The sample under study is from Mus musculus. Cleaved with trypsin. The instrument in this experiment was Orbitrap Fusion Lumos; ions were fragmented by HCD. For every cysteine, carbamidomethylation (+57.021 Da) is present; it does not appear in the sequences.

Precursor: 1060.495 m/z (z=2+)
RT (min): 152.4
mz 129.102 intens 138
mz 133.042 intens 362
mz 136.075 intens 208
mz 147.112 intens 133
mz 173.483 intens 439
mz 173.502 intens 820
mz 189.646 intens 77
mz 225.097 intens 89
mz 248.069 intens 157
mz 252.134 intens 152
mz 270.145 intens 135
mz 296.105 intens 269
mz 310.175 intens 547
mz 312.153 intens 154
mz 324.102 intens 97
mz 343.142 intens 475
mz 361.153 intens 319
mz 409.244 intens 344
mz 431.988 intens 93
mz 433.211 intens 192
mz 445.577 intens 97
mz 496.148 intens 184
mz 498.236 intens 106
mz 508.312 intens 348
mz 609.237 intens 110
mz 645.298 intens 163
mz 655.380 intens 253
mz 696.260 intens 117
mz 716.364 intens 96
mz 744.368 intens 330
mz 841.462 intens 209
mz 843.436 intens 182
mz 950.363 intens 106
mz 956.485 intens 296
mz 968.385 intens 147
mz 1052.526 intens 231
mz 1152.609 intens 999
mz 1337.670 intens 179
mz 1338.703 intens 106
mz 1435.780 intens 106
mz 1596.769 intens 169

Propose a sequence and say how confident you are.
  LSCYGDSGQPVDWFVVYK - 99%

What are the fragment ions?
129.102: y1-H2O; 133.042: imm C(cam); 136.075: imm Y; 147.112: y1; 248.069: int(SC); 296.105: int(CY-CO); 310.175: y2; 312.153: int(PVD); 324.102: int(CY); 343.142: b3-H2O; 361.153: b3; 409.244: y3; 496.148: int(CYGD); 498.236: int(PVDW); 508.312: y4; 645.298: int(PVDWF); 655.380: y5; 696.260: b6; 744.368: int(PVDWFV); 841.462: y6; 950.363: b9-H2O; 956.485: y7; 968.385: b9; 1152.609: y9; 1337.670: y11; 1596.769: y14

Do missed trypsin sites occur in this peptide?
No, none.